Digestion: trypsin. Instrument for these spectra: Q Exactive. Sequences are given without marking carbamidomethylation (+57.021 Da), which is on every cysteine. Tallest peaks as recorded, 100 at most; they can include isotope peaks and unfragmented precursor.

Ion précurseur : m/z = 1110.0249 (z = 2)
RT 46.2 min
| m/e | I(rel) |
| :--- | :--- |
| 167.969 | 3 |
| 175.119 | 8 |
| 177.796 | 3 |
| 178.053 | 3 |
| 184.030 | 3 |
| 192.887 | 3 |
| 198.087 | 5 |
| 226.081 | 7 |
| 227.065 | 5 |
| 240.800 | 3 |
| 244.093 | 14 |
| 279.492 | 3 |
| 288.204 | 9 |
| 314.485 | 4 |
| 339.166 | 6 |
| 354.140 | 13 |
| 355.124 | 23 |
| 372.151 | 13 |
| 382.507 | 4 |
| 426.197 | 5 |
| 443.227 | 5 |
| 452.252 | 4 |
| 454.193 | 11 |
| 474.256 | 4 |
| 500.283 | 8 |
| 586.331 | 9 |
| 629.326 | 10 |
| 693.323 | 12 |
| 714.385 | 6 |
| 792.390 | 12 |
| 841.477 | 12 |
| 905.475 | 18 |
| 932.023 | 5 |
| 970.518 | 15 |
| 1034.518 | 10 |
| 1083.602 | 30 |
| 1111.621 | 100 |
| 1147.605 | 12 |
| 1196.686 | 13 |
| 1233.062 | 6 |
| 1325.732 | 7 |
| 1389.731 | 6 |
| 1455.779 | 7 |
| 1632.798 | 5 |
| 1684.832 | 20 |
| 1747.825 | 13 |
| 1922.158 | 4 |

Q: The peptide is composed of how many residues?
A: Its length is 18 residues.

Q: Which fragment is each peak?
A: 175.119 -> y1 +R, 288.204 -> y2 +I, 693.323 -> y5 +EM(+15.99)E, 792.390 -> y6 +V, 905.475 -> y7 +L, 1034.518 -> y8 +E, 1147.605 -> y9 +L, 1389.731 -> y11 +EL, 244.093 -> b2 +QD, 372.151 -> b3 +Q, 500.283 -> y4-CH4SO, 629.326 -> y5-CH4SO, 841.477 -> y7-CH4SO, 970.518 -> y8-CH4SO, 1083.602 -> y9-CH4SO, 1196.686 -> y10-CH4SO, 1325.732 -> y11-CH4SO, 1684.832 -> y14-CH4SO, 226.081 -> b2-H2O, 227.065 -> b2-NH3, 354.140 -> b3-H2O, 355.124 -> b3-NH3, 454.193 -> b4-NH3

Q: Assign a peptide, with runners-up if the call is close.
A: QDQVDDEELLELVEM(+15.99)EIR
Reliability: 99%

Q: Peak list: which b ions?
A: b2 and b3.